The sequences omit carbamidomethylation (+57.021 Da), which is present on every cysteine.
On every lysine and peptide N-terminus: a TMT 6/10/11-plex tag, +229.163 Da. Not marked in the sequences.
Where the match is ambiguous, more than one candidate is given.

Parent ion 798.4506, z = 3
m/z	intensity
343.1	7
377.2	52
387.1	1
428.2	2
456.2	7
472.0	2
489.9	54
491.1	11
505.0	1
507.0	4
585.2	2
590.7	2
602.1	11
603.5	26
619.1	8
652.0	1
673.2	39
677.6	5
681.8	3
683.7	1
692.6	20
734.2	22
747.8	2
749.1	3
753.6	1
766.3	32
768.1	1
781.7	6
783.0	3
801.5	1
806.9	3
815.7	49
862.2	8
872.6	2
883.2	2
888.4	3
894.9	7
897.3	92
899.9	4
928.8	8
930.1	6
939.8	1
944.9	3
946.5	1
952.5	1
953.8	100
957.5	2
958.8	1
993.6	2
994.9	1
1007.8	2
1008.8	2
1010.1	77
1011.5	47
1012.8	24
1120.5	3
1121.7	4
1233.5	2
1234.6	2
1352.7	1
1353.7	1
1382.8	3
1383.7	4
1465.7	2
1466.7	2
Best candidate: not identified
Observed mass: 2392.330 Da

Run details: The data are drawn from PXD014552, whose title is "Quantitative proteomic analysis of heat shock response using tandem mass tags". Sample species: Saccharomyces cerevisiae. Recorded for this sample: run type: fraction series; method: TMT 2-plex, multinotch SPS-MS3, Orbitrap Fusion; fraction: super-fraction 7. Fragment tolerance: 0.5 m/z.